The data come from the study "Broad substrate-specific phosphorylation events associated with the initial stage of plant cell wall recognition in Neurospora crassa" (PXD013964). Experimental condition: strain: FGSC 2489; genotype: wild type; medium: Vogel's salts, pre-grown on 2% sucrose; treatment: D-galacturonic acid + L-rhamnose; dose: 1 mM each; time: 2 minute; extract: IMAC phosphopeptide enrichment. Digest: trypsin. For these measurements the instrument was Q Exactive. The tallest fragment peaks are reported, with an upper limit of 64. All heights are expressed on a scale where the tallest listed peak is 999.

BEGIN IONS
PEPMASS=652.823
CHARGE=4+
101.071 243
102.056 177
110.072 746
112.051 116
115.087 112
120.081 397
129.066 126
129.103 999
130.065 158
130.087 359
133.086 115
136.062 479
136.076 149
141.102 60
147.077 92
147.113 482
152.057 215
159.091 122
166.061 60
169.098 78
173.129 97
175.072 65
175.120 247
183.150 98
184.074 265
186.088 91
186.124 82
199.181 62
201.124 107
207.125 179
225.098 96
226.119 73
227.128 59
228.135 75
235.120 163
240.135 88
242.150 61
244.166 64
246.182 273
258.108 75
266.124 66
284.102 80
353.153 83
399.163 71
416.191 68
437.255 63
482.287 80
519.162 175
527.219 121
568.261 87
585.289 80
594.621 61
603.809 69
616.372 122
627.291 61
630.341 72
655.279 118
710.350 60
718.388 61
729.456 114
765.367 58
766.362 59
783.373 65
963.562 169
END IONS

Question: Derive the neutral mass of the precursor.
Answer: From (m/z − 1.00728) × 4 we get 2607.263 Da.

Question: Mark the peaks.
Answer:
147.113	y1
246.182	y2
616.372	y5
729.456	y6
963.562	y8
482.287	y8^2
175.072	b2
399.163	b4
527.219	b5
655.279	b6
783.373	b7
627.291	b16^3
129.103	y1-H2O
130.087	y1-NH3
630.341	y11-NH3^2
765.367	b7-H2O
766.362	b7-NH3
568.261	b10-H3PO4^2
710.350	b13-H3PO4^2
147.077	a2
718.388	int PHLLQE
101.071	Imm-Q
102.056	Imm-E
110.072	Imm-H
159.091	Imm-W

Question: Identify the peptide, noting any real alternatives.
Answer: SSSHQQKPS[Phospho]WVQGQPHLLQEVK (99%)

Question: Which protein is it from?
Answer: Altered inheritance of mitochondria protein 21 (NCU04757, Q7S696), residues 564 to 585.